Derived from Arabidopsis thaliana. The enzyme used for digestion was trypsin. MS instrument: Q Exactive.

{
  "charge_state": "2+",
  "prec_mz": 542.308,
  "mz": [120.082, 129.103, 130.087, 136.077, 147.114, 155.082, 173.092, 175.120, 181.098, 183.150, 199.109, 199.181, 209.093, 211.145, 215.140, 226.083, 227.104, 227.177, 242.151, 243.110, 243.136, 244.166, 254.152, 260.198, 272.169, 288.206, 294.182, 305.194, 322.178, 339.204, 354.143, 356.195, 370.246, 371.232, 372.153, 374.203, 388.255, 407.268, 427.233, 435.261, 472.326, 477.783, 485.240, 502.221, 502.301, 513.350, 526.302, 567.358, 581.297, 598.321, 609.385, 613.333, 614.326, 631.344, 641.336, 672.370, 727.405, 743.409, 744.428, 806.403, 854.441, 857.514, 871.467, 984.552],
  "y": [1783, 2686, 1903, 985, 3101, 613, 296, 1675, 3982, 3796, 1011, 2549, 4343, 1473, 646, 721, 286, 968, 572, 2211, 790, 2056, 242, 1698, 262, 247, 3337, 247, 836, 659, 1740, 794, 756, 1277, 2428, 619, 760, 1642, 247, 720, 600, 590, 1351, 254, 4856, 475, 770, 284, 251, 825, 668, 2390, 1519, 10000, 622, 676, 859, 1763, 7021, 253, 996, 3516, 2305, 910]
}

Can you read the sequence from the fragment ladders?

The neutral mass is 1082.601 Da for the 2+ precursor at m/z 542.308.

y series, C-terminal end first, starting from the mass of water plus a proton (19.018):
y1 147.114: +128.096 = K
y2 260.198: +113.084 = L/I
y3 388.255: +128.057 = Q
y4 502.301: +114.046 = N
y5 631.344: +129.043 = E
y6 744.428: +113.084 = L/I
y7 857.514: +113.086 = L/I
How far from the last y ion to MH+? 226.09 = possibly E + P (order not shown)

These steps get as far as [226.09 Da]LLENQLK, leaving the gaps open. Mass does not tell L from I, so L stands for either.

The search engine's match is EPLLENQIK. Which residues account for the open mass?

EP weighs 226.095, for the gap of 226.09.
Whole peptide: calculated 1082.597 Da, measured 1082.601.

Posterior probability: 99%
Ions assigned:
* 147.114 = y1+
* 260.198 = y2+
* 388.255 = y3+
* 502.301 = y4+
* 631.344 = y5+
* 744.428 = y6+
* 857.514 = y7+
* 477.783 = y8++
* 227.104 = b2+
* 129.103 = y1-H2O+
* 130.087 = y1-NH3+
* 370.246 = y3-H2O+
* 371.232 = y3-NH3+
* 613.333 = y5-H2O+
* 727.405 = y6-NH3+
* 209.093 = b2-H2O+
* 322.178 = b3-H2O+
* 435.261 = b4-H2O+
* 806.403 = b7-H2O+
* 199.109 = a2+
* 183.150 = int(PL-CO)
* 199.181 = int(LL-CO)
* 211.145 = int(PL)
* 215.140 = int(LE-CO)
* 227.177 = int(LL)
* 242.151 = int(QI)
* 243.110 = int(NQ)
* 243.136 = int(LE)
* 354.143 = int(ENQ-H2O)
* 356.195 = int(NQI)
* 372.153 = int(ENQ)
* 485.240 = int(LENQ)